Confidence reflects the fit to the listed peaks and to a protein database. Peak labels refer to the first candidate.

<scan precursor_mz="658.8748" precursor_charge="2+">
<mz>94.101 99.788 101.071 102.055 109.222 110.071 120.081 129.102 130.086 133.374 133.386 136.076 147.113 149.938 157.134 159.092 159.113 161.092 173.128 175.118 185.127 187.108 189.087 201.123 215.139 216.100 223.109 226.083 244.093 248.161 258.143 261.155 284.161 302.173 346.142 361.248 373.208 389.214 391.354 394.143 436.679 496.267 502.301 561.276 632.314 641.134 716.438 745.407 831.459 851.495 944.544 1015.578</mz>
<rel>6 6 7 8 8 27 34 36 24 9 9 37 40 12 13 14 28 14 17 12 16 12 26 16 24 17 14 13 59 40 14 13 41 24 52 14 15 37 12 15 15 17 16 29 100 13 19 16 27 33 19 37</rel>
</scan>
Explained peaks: y1 147.113; y3 389.214; y4 502.301; y6 716.438; y7 831.459; y8 944.544; y9 1015.578; b2 189.087; b3 302.173; b4 373.208; y1-H2O 129.102; y1-NH3 130.086; y2-NH3 258.143; b3-H2O 284.161; a2 161.092; imm. Q 101.071
Possible sequences:
1. TSIAIDTIINQK 0.99
PTMs: none
Formula: C57H101N15O20
Calculated monoisotopic mass: 1315.7347 Da
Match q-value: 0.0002
Source protein: ATP synthase F(1) complex subunit alpha, mitochondrial (ATP5F1A, P25705)
Residues: 219-230
Precursor neutral mass: 1315.735 Da

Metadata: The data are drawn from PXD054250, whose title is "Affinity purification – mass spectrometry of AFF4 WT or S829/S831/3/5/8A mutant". The biological material was derived from Homo sapiens. The sample: strain: HEK293T; material: cells; treatment: insulin; dose: 100 nM; time: 30 min; extract: anti-FLAG immunoprecipitation. Protein digestion was performed with trypsin. Instrument = Orbitrap Fusion Lumos. Peaks come from MaxQuant's processed lists, in which most multiply charged fragments are given as 1+.